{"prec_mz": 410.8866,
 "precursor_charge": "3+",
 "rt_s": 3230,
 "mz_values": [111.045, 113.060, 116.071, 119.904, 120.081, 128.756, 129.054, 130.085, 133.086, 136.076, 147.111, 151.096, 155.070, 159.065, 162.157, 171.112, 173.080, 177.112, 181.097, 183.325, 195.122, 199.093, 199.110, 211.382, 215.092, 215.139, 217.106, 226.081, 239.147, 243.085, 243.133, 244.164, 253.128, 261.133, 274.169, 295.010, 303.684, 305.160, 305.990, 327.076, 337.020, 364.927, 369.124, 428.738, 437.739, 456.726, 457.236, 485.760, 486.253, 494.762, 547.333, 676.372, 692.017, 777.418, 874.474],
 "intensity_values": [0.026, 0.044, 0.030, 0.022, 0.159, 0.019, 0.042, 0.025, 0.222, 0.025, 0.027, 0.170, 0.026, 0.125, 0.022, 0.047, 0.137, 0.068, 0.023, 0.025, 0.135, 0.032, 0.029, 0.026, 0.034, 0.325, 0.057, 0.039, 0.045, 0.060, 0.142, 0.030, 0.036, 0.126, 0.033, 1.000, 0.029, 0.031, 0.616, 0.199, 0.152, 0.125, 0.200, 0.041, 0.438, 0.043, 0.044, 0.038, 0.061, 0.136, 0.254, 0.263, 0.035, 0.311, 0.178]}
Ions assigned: 147.111 y1 +K, 244.164 y2 +P, 547.333 y4 +FR, 274.169 y4 2+, 676.372 y5 +E, 777.418 y6 +T, 874.474 y7 +P, 437.739 y7 2+, 494.762 y8 2+ +N, 243.133 b2 +LE, 130.085 y1-NH3, 428.738 y7-H2O 2+, 485.760 y8-H2O 2+, 486.253 y8-NH3 2+, 215.139 a2, 120.081 immonium F
Hits:
* LENPTEFRPK | 99%
PTMs: none
Chemical formula: C55H87N15O17
Calculated mass: 1229.6404 Da
Mass error: -2.0 ppm
Intensity explained: 37%
Residues whose order the peaks leave open: L1-E2, F7-R8

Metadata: The sample under study is from Homo sapiens. Digestion was done with trypsin. Fragmentation was carried out by HCD.